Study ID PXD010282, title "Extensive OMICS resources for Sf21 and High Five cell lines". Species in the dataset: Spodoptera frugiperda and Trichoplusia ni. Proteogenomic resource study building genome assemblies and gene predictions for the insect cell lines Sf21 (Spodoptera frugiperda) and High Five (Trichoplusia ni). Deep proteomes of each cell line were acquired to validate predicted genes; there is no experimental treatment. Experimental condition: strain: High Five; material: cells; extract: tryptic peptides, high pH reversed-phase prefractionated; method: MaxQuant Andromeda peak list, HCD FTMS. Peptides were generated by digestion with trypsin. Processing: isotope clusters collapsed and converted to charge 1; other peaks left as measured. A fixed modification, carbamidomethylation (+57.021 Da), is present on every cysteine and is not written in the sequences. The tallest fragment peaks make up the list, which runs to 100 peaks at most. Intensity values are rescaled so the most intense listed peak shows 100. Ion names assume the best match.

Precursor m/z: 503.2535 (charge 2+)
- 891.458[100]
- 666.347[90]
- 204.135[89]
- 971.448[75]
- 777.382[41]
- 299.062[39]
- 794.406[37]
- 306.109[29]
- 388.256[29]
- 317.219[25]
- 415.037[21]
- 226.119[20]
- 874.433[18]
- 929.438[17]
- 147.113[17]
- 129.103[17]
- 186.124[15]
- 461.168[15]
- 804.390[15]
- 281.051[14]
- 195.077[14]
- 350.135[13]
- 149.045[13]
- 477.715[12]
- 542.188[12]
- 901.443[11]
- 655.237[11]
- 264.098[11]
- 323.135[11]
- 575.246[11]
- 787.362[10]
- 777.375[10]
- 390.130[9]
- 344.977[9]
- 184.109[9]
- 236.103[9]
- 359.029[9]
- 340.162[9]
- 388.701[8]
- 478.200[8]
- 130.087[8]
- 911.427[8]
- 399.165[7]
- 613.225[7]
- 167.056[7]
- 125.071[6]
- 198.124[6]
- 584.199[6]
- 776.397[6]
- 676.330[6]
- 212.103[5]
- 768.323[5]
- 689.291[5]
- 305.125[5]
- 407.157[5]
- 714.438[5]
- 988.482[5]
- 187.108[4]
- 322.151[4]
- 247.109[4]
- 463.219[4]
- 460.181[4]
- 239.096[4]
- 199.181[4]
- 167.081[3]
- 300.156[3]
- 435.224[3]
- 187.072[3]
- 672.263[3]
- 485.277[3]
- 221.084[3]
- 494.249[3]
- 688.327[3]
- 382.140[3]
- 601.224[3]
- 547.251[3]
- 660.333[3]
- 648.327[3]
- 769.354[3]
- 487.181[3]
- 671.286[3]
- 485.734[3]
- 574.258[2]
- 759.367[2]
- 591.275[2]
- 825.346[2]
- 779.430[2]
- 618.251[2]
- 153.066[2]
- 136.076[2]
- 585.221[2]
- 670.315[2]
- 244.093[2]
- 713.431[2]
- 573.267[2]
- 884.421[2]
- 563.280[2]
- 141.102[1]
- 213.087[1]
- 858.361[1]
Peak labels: y1 +K 147.113; y2 +G 204.135; y3 +I 317.219; y4 +A 388.256; y6 +YD 666.347; y7 +Q 794.406; y8 +P 891.458; b2 +NP 212.103; b3 +Q 340.162; b5 +YD 618.251; b6 +A 689.291; y1-H2O 129.103; y1-NH3 130.087; y2-H2O 186.124; y2-NH3 187.108; y5-H2O 485.277; y7-H2O 776.397; y7-NH3 777.375; y7-H2O²⁺ 388.701; y8-NH3 874.433; b2-NH3 195.077; b3-H2O 322.151; b3-NH3 323.135; b5-NH3 601.224; b6-H2O 671.286; b6-NH3 672.263; a2 184.109; parent-H2O²⁺ 494.249; int. DA 187.072; int. PQ-CO 198.124; int. PQ 226.119; int. DAI 300.156; int. YDA 350.135; int. QYD 407.157; int. YDAI 463.219; int. PQYDA 575.246; int. PQYDAI 688.327; immonium Y 136.076
Interpretation: NPQYDAIGK (confidence 0.99)
Modified residues: none
Molecular formula: C44H68N12O15
Explained intensity: 54%
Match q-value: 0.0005
Measured neutral mass: 1004.492 Da
Peptide ends: one end was not made by the enzyme
Order not shown by the fragments: Y4-D5